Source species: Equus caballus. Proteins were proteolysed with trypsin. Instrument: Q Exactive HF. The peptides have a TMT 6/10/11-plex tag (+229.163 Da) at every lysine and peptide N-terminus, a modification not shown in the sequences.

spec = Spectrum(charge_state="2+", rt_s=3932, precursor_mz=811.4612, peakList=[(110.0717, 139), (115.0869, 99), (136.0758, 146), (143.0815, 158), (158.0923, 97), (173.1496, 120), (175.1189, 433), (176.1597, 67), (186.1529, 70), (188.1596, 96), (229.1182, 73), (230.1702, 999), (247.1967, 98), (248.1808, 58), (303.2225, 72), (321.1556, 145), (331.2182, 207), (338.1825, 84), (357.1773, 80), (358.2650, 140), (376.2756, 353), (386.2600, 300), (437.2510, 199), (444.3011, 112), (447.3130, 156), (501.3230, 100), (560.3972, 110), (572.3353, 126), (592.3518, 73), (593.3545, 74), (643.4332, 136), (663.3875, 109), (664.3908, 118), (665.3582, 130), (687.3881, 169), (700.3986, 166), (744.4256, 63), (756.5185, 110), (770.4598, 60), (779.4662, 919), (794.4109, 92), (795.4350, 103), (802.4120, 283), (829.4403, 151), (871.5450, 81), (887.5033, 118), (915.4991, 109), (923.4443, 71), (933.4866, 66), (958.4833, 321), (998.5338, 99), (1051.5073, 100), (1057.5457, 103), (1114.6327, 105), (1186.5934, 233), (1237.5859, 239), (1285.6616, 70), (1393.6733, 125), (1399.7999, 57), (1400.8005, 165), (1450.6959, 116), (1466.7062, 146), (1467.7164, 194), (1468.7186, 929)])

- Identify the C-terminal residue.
  Lysine, K.

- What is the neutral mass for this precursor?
  1620.908 Da. Working: subtract the proton mass 1.00728 from the m/z, then multiply by 2.

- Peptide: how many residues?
  It has 11 residues.

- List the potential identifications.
  TLGADDIM[Oxidation]LAK, 99%

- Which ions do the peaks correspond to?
  230.1702 tag ion, 303.2225 a1, 331.2182 b1, 358.2650 y1-18, 376.2756 y1, 444.3011 b2, 447.3130 y2, 501.3230 b3, 560.3972 y3, 643.4332 y4-64, 687.3881 b5, 756.5185 y5-64, 779.4662 precursor-64^2, 802.4120 b6, 871.5450 y6-64, 887.5033 a7, 915.4991 b7, 998.5338 b8-64, 1114.6327 y9-64

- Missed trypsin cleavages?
  No.

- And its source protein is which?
  Phosphorylase b kinase regulatory subunit (PHKA1, A0A3Q2IC82), residues 1168 to 1178; it is shared, with other genes numbering 1.

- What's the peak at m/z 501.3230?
  m/z 501.3230, ion b3, the first 3 residues (TLG), charge 1+.

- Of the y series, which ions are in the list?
  y1, y2 and y3.